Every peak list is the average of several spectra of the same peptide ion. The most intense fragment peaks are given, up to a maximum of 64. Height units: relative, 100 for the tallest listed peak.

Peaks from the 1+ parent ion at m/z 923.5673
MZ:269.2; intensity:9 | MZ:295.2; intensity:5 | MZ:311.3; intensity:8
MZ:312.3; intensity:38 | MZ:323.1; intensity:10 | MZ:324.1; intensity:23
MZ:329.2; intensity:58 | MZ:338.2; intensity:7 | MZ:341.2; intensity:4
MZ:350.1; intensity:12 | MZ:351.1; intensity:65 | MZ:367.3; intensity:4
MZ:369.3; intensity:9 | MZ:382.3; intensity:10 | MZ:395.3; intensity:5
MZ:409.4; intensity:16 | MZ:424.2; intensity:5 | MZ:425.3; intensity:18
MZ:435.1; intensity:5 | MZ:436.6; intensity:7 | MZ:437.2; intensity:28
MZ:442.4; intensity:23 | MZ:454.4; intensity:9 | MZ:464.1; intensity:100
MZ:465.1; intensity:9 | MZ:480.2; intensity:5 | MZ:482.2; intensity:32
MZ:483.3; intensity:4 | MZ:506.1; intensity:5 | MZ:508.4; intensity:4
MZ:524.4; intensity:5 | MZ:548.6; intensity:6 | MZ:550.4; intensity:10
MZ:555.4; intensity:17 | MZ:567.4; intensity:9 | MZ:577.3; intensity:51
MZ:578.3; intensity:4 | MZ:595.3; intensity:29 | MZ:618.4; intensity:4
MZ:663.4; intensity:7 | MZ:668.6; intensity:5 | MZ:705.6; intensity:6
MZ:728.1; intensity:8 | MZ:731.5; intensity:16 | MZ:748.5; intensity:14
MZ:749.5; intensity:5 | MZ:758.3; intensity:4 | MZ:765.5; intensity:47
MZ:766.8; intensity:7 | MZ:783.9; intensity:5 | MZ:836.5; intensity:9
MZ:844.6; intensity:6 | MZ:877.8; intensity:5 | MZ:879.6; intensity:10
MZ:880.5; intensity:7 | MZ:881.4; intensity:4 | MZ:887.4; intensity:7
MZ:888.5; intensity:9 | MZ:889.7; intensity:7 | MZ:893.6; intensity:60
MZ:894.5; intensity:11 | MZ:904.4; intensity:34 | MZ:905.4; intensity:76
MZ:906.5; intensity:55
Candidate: SAPLLLPGR
Est. probability: 99%
Elemental formula: C42H74N12O11
Bond coverage: 5 of 8
What each peak is:
  311.3 y(3)-H2O
  312.3 y(3)-NH3
  329.2 y(3)
  351.1 b(4)-H2O
  369.3 b(4)
  425.3 y(4)-NH3
  442.4 y(4)
  454.4 a(5)
  464.1 b(5)-H2O
  465.1 b(5)-H2O iso1
  482.2 b(5)
  483.3 b(5) iso1
  555.4 y(5)
  567.4 a(6)
  577.3 b(6)-H2O
  578.3 b(6)-H2O iso1
  595.3 b(6)
  731.5 b(8)-H2O
  748.5 y(7)-NH3
  749.5 y(7)-NH3 iso1
  765.5 y(7)
  836.5 y(8)
  905.4 parent-H2O

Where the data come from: Organism of origin: Rattus norvegicus. The peptide ions were fragmented by CID. Fragment masses are of low resolution, good to about 0.5 m/z.